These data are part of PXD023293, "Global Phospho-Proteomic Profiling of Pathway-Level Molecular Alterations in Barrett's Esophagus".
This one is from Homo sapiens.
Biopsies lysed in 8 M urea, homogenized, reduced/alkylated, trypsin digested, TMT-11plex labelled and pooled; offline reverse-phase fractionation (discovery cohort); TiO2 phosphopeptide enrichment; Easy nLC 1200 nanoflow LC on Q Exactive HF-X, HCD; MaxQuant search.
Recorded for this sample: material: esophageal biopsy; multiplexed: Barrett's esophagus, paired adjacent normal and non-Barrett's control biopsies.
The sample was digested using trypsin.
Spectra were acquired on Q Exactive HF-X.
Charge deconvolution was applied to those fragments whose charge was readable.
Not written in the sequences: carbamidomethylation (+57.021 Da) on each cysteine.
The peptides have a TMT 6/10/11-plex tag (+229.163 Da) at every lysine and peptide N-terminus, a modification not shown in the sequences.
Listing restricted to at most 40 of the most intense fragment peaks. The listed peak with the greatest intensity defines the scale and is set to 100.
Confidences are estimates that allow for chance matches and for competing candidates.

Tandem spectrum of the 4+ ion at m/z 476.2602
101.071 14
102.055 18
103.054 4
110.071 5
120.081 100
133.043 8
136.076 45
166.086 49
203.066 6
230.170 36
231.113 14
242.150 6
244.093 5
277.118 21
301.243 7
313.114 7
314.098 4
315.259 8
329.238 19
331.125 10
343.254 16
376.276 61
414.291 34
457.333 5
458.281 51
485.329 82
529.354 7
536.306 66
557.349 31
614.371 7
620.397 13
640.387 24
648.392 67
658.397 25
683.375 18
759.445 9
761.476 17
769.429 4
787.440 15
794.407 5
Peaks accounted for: y1+ (376.276) | y2+ (536.306) | y3+ (683.375) | b1+ (343.254) | b2+ (414.291) | b3+ (485.329) | b4+ (648.392) | b5+ (761.476) | y4-NH3+ (794.407) | a1+ (315.259) | a3+ (457.333) | a4+ (620.397) | SD internal (203.066) | LQ internal (242.150) | DQ internal (244.093) | QSD-H2O internal (313.114) | QSD internal (331.125) | immonium Q (101.071) | immonium F (120.081) | immonium C(cam) (133.043) | immonium Y (136.076) | tag ion (230.170)
Shortlist:
1. IAAYLQSDQFCK (0.99)
Elemental formula: C80[13C]8H138N18[15N]2O24S; Monoisotopic mass: 1901.0123 Da; Matched intensity: 67%; Taxon: Homo sapiens; Neutral mass: 1901.012 Da; Order not shown by the fragments: Q6-Q9